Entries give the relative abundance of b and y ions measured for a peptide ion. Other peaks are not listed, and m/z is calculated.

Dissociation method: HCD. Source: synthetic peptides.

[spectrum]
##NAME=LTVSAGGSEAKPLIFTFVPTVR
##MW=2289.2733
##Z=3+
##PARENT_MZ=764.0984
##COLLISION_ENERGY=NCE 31
   mass/charge       Int. (%)          label
      1289.762            100            y11
       472.288             67             y4
       966.541             50             y8
       989.044             50          y19²⁺
       819.472             40             y7
       215.139             35             b2
       718.425             35             y6
       910.004             32          b18²⁺
       910.009             32          y17²⁺
       571.356             25             y5
       945.528             22          y18²⁺
      1038.578             20          y20²⁺
      1079.625             13             y9
       709.432              9          y12²⁺
       175.119              9             y1
       401.239              8             b4
      1089.102              7          y21²⁺
       881.499              7          y16²⁺
      1417.857              6            y12
      1192.709              5            y10
       744.951              4          y13²⁺
       645.384              4          y11²⁺
      1211.663              4            b13
      1488.894              4            y13
       236.648              3           y4²⁺
      1001.526              3            b11
       852.988              3          y15²⁺
       314.207              3             b3
      1324.747              2            b14
       809.472              2          y14²⁺
       286.182              2           y5²⁺
       873.431              2            b10
       274.187              2             y2
       375.235              2             y3
       529.298              1             b6
       802.394              1             b9
       549.793              1          b12²⁺
      1617.936              1            y14
       483.774              1           y8²⁺
       606.335              1          b13²⁺
      1098.579              1            b12
       673.352              1             b8

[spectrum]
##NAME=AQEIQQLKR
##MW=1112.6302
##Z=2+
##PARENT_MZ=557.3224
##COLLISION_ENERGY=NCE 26
   mass/charge       Int. (%)          label
       914.542            100             y7
       200.103             67             b2
       672.415             61             y5
       785.499             50             y6
       329.146             50             b3
       457.775             34           y7²⁺
       544.357             25             y4
       521.804             25           y8²⁺
       175.119             23             y1
       303.214             12             y2
       442.230             11             b4
       416.298             10             y3
       811.431              8             b7
       393.253              7           y6²⁺
       570.288              5             b5
       698.347              4             b6
       939.526              1             b8
       336.711              1           y5²⁺

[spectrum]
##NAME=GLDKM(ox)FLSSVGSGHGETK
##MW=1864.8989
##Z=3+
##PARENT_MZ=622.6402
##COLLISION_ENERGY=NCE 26
   mass/charge       Int. (%)          label
       772.358            100             y8
       248.160             25             y2
       809.880             23          b16²⁺
       715.337             22             y7
       708.339             21             b6
       386.683             20           y8²⁺
      1045.491             19            y11
       995.487             18             b9
       628.305             16             y6
       871.427             15             y9
       958.459             15            y10
       523.249             14          y11²⁺
       848.404             13          y16²⁺
       821.423             13             b7
       436.217             12           y9²⁺
       479.733             12          y10²⁺
       411.215             10           b7²⁺
       171.113             10             b2
       147.113              9             y1
       454.731              8           b8²⁺
       908.455              8             b8
       653.325              8          y13²⁺
       571.283              7             y5
       726.843              7          y14²⁺
       434.225              7             y4
       716.848              6          b14²⁺
       498.247              5           b9²⁺
       358.172              5           y7²⁺
      1094.555              4            b10
       579.791              4          y12²⁺
       860.404              4          b17²⁺
       561.270              4             b5
       286.140              3             b3
       286.145              3           y5²⁺
       745.359              3          b15²⁺
       414.235              3             b4
       576.292              3          b11²⁺
       314.656              3           y6²⁺
       790.891              2          y15²⁺
       354.673              2           b6²⁺
      1151.577              2            b11
       619.808              1          b12²⁺
       648.319              1          b13²⁺
       547.781              1          b10²⁺

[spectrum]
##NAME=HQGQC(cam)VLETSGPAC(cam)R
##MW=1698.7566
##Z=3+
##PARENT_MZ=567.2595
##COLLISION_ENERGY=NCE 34
   mass/charge       Int. (%)          label
       560.261            100             y5
       710.304             93             b6
       748.341             91             y7
       503.239             78             y4
       611.235             77             b5
       175.119             75             y1
       647.293             72             y6
       877.383             68             y8
       823.388             46             b7
       266.125             35             b2
       990.467             30             y9
       306.121             29           b5²⁺
       252.123             24           y4²⁺
       451.205             24             b4
       952.431             20             b8
       406.187             15             y3

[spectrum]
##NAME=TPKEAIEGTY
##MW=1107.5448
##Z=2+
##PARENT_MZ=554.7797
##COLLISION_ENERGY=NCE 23
   mass/charge       Int. (%)          label
       182.081            100             y1
       927.478             73             b9
       769.409             67             b7
       464.243             66           b9²⁺
       826.430             58             b8
       640.366             57             b6
       283.129             50             y2
       340.150             25             y3
       469.193             24             y4
       504.256             18           y9²⁺
       413.719             15           b8²⁺
       527.282             12             b5
       910.452             12             y8
       385.208              6           b7²⁺
       199.108              5             b2
       582.277              5             y5
       327.203              5             b3
       456.245              4             b4
      1007.504              3             y9
       782.357              2             y7
       653.314              1             y6
       320.687              1           b6²⁺

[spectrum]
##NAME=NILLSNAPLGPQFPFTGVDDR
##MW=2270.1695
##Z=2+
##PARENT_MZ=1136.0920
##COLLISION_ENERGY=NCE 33
   mass/charge       Int. (%)          label
      1545.770            100            y14
       341.218             91             b3
       228.134             81             b2
       906.432             72             y8
       290.146             42             y2
      1335.633             40            y12
       726.414             35             b7
      1278.611             33            y11
       175.119             20             y1
       561.263             19             y5
      1053.500             17             y9
       405.173             15             y3
       454.302             14             b4
       662.310             14             y6
       773.388             13          y14²⁺
      1616.807             13            y15
      1817.882             11            y17
       809.379             11             y7
      1448.717              8            y13
      1730.850              7            y16
       541.334              7             b5
       808.907              5          y15²⁺
       668.320              4          y12²⁺
      1181.559              4            y10
       639.809              4          y11²⁺
       504.241              3             y4
      1930.966              3            y18
       823.467              2             b8
       655.377              2             b6